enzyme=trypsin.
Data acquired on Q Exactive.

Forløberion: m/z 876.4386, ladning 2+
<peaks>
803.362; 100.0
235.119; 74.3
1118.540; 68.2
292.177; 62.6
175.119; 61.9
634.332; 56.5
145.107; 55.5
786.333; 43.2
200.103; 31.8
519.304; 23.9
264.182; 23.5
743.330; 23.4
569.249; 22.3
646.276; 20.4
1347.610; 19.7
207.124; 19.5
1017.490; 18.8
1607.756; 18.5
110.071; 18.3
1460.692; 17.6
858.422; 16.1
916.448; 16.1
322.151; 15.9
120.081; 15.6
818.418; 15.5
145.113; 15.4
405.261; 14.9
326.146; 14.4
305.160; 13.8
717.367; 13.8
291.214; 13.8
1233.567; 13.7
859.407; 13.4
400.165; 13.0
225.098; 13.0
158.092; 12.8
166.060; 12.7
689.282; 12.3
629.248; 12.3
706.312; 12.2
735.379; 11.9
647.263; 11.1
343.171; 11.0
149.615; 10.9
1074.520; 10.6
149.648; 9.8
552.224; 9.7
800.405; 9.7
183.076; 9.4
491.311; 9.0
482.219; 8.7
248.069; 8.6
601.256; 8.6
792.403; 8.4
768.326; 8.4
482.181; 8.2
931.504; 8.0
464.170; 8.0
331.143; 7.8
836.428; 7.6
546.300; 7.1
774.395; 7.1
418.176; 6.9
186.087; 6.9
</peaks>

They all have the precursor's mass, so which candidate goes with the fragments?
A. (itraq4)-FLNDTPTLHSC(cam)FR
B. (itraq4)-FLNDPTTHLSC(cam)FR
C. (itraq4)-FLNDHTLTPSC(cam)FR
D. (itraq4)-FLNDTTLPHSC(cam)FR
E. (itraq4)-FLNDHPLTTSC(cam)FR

D - (itraq4)-FLNDTTLPHSC(cam)FR. How many b and y ions does each candidate match? 14 for A, 11 for B, 11 for C, 17 for D and 11 for E.

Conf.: 0.99
Peak labels:
110.07	Imm-H
120.08	Imm-F
158.09	y1-NH3
175.12	y1
207.12	internal PH-CO
225.10	internal HS
235.12	internal PH
248.07	internal SC(cam)
264.18	a1
292.18	b1
305.16	y2-NH3
322.15	internal PHS
405.26	b2
482.18	internal PHSC(cam)
482.22	y3
491.31	a3
519.30	b3
552.22	y4-NH3
569.25	y4
629.25	internal PHSC(cam)F
634.33	b4
689.28	y5-NH3
706.31	y5
717.37	b5-H2O
735.38	b5
786.33	y6-NH3
803.36	y6
818.42	b6-H2O
836.43	b6
916.45	y7
931.50	b7-H2O
1017.49	y8
1118.54	y9
1233.57	y10
1347.61	y11
1460.69	y12